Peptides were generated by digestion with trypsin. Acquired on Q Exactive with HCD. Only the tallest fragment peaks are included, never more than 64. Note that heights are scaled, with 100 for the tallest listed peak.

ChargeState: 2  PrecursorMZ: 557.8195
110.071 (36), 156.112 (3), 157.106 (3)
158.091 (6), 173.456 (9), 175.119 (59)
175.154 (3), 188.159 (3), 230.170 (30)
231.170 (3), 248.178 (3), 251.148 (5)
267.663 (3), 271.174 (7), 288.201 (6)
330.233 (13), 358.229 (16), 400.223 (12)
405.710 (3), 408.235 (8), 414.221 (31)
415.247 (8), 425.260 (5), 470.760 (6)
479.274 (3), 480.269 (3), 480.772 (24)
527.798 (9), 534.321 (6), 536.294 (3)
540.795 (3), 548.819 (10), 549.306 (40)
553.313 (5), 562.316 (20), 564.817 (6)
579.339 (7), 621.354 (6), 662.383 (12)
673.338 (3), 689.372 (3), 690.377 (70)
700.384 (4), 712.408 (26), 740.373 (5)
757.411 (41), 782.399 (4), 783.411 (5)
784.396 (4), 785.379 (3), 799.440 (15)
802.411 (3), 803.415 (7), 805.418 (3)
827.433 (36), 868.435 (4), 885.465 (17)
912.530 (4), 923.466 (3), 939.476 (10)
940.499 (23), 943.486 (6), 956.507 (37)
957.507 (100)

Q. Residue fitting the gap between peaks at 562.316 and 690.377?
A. The residue mass of glutamine (Q) is 128.059, which matches the gap of 128.061.

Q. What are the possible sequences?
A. [+229.1629]-QGFQHLR 99%

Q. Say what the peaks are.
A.
mz,ion
110.07,immonium H
157.11,y1-H2O
158.09,y1-NH3
175.12,y1
230.17,cleaved tag
251.15,int. HL
271.17,y2-NH3
288.20,y2
330.23,a1
358.23,b1
405.71,b5-NH3++
408.24,y3-NH3
414.22,b5++
415.25,b2
425.26,y3
470.76,b6++
534.32,a3
536.29,y4-NH3
548.82,precursor-H2O++
549.31,precursor-NH3++
553.31,y4
562.32,b3
662.38,a4
673.34,b4-NH3
690.38,b4
700.38,y5
740.37,y6-NH3
757.41,y6
799.44,a5
827.43,b5